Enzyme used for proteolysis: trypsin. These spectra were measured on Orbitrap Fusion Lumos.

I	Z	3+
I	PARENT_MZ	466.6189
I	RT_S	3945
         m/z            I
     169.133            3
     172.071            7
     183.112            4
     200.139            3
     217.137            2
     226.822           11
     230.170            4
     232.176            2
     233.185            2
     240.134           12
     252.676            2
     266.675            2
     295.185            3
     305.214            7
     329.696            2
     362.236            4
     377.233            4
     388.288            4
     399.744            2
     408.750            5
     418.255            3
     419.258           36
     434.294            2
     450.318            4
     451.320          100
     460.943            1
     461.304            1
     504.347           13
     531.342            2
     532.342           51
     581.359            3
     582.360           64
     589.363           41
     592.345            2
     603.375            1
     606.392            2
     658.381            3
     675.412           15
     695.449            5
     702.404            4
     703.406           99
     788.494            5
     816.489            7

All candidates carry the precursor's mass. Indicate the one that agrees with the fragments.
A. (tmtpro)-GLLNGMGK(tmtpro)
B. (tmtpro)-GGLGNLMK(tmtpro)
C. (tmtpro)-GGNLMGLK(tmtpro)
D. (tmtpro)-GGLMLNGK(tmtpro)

Which one? B, (tmtpro)-GGLGNLMK(tmtpro). The b and y ion matches total 2 for A, 9 for B, 3 for C and 4 for D.

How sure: 0.99
Fragment annotation: 451.32 y1; 582.36 y2; 695.45 y3; 362.24 b1; 419.26 b2; 532.34 b3; 589.36 b4; 703.41 b5; 816.49 b6; 434.29 y1-NH3; 504.35 a3; 675.41 a5; 788.49 a6; 460.94 parent-NH3^3; 172.07 GN internal; 305.21 intact tag